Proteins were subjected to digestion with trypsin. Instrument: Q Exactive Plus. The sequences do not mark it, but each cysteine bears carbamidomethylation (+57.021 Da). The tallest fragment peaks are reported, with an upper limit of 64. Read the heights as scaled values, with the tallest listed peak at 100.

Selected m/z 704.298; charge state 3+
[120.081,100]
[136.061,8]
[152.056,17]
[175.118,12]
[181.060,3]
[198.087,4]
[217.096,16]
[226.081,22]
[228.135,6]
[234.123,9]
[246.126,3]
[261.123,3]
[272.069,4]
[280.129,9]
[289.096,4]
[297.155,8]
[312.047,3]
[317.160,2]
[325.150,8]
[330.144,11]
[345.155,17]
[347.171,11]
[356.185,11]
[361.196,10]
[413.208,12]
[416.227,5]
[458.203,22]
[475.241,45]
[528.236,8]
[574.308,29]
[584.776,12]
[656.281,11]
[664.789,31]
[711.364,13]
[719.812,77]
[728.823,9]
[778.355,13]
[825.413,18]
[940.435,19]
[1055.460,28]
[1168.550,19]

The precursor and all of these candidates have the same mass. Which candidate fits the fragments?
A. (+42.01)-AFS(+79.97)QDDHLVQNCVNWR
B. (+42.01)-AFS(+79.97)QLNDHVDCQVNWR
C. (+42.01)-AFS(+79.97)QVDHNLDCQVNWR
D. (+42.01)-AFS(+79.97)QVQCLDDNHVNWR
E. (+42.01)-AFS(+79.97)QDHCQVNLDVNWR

Selected: D, (+42.01)-AFS(+79.97)QVQCLDDNHVNWR. b and y ions that find a matching peak: 6 for A, 7 for B, 7 for C, 17 for D and 6 for E.

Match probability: 0.99
Fragment ions: {"120.081": "imm(F)", "175.118": "y1", "228.135": "internal QV", "261.123": "b2", "289.096": "internal QC", "330.144": "b3-H3PO4", "356.185": "y5 2+", "361.196": "y2", "413.208": "y6 2+", "458.203": "b4-H3PO4", "475.241": "y3", "528.236": "y8 2+", "574.308": "y4", "584.776": "y9 2+", "656.281": "y10-NH3 2+", "664.789": "y10 2+", "711.364": "y5", "719.812": "y11-H2O 2+", "728.823": "y11 2+", "778.355": "y12 2+", "825.413": "y6", "940.435": "y7", "1055.460": "y8", "1168.550": "y9"}